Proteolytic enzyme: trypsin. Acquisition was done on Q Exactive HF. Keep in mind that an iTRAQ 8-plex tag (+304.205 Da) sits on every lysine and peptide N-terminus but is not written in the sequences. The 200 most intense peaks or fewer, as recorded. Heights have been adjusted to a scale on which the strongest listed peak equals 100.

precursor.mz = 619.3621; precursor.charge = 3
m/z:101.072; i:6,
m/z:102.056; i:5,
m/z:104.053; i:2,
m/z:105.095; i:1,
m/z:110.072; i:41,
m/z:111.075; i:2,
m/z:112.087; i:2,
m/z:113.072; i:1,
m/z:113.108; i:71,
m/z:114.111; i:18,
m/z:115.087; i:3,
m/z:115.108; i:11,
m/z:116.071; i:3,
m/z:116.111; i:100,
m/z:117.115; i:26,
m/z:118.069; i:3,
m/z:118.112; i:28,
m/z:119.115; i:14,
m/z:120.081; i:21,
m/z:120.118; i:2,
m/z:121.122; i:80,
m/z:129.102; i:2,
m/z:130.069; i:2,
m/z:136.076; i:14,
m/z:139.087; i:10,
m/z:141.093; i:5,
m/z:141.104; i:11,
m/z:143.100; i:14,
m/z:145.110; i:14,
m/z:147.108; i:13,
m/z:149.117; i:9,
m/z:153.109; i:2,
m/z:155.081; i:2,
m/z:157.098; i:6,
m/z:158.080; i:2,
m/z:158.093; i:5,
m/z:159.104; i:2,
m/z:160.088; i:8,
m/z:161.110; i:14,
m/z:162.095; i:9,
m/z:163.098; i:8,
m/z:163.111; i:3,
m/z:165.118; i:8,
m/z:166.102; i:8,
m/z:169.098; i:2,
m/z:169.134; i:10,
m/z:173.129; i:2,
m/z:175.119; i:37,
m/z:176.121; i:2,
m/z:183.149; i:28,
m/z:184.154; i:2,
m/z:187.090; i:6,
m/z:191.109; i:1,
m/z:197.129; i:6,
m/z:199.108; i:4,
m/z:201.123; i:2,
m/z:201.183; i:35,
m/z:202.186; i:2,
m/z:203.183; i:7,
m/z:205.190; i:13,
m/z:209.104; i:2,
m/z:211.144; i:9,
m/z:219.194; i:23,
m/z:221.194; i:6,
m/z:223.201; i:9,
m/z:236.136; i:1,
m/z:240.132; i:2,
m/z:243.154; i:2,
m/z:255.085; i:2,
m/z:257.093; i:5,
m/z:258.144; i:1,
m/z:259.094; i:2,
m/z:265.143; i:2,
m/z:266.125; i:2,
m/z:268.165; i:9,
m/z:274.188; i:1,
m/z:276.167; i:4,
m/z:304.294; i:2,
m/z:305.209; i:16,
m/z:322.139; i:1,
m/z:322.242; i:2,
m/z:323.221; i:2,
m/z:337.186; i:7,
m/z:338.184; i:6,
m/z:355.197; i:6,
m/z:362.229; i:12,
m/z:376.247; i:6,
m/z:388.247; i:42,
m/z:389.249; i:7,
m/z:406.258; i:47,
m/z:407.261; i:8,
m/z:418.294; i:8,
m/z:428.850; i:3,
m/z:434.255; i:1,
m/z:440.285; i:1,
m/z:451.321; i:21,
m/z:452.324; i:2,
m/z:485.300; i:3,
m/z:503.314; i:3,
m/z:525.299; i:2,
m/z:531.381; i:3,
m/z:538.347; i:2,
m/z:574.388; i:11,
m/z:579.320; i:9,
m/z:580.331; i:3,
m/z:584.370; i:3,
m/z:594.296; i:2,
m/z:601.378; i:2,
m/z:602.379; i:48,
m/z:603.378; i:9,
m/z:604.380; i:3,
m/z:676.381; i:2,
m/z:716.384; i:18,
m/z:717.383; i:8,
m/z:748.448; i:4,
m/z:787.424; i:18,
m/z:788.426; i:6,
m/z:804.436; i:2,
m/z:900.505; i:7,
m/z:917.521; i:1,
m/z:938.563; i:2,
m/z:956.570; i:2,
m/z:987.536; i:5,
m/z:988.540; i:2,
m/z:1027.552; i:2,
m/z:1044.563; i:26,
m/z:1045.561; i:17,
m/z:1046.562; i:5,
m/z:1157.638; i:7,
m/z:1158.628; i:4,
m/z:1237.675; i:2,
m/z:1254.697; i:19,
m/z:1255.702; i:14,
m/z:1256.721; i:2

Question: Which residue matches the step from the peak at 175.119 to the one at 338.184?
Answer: A difference of 163.065 is observed; it matches tyrosine (Y), residue mass 163.063.

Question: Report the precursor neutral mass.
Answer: 1855.064 Da, the result of (m/z minus 1.00728) times 3.

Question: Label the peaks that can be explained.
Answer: y1 +R (175.119), y2 +Y (338.184), y4 +QI (579.320), y5 +H (716.384), y6 +A (787.424), y7 +L (900.505), y8 +S (987.536), y9 +G (1044.563), y10 +L (1157.638), y11 +P (1254.697), b1 +T (406.258), b2 +P (503.314), b3 +V (602.379), b7 (956.570), y1-NH3 (158.093), y11-NH3 (1237.675), b2-H2O (485.300), b3-H2O (584.370), b7-H2O (938.563), a3 (574.388), int LGS-H2O (240.132), int LGS (258.144), int PLG (268.165), int PLGS (355.197), imm. Q (101.072), imm. H (110.072), imm. R-NH3 (112.087), imm. Y (136.076), tag reporter (113.108), tag reporter (114.111), tag reporter (115.108), tag reporter (116.111), tag reporter (117.115), tag reporter (118.112), tag reporter (119.115), tag reporter (120.118), tag reporter (121.122), imm. H isotope (111.075), y1 isotope (176.121), b1 isotope (407.261), b3 isotope (603.378), b3 2nd isotope (604.380), y5 isotope (717.383), y6 isotope (788.426), y8 isotope (988.540), y9 isotope (1045.561), y9 2nd isotope (1046.562), y11 isotope (1255.702)

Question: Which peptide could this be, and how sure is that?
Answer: TPVPLGSLAHQIYR
Reliability: near certain, 99%

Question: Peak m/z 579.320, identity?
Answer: m/z 579.320: y4, the last 4 residues (QIYR), charge 1+.

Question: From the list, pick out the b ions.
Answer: b1, b2, b3 and b7.